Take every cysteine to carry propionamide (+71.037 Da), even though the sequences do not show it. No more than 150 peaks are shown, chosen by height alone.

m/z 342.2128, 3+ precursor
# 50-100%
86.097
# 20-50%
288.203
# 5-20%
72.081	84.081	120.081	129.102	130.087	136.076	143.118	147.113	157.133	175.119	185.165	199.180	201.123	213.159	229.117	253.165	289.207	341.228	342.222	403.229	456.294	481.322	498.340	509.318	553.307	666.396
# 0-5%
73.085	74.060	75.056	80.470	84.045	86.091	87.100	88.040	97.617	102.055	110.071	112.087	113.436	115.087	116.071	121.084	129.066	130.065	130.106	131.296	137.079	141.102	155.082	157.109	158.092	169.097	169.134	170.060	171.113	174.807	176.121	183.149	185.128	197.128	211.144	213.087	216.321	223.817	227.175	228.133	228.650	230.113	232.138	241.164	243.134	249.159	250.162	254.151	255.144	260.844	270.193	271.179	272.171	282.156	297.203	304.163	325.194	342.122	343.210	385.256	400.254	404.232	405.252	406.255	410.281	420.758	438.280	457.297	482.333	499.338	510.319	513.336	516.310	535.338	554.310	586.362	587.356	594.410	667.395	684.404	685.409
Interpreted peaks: y1 +R at 175.119 | y2 +L at 288.203 | y3 +D at 403.229 | y4 +L at 516.310 | y5 +A at 587.356 | y6 +P at 684.404 | y7++ +R at 420.758 | b2 +AL at 185.128 | b4 +RP at 438.280 | b5 +A at 509.318 | y1-H2O at 157.109 | y1-NH3 at 158.092 | y2-H2O at 270.193 | y2-NH3 at 271.179 | y6-H2O at 666.396 | a2 at 157.133 | a5 at 481.322 | PA-CO internal at 141.102 | PA internal at 169.097 | LD-CO internal at 201.123 | LD internal at 229.117 | L/I immonium at 86.097 | D immonium at 88.040 | R-NH3 immonium at 112.087 | L/I immonium M+1 at 87.100 | y1 M+1 at 176.121 | y2 M+1 at 289.207 | y3 M+1 at 404.232 | b5 M+1 at 510.319 | y6-H2O M+1 at 667.395 | y6 M+1 at 685.409
Suggested sequence: ALRPALDLR
Confidence: 99%
Modified residues: none
Molecular formula: C45H81N15O12
Mass error: -2.3 ppm
Bond coverage: 7 of 8
Protein: NADH:ubiquinone oxidoreductase intermediate-associated protein 30 domain-containing protein (PANT1444_LOCUS11354, A0A7S0HQE0)
Precursor neutral mass: 1023.617 Da
Order taken from the database: A1-L2

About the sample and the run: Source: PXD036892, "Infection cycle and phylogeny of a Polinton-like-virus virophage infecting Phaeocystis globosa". The study isolates and characterises a virophage (PgVV-14T) that co-infects the alga Phaeocystis globosa together with the giant virus PgV-14T. Proteomics was done on purified viral particles, a virophage-only lysate, and infected versus control cells at early, middle and late infection (4, 6 and 8 h). Sample details: method: Q Exactive HF. Proteins were proteolysed with trypsin. Fragmentation was carried out by HCD.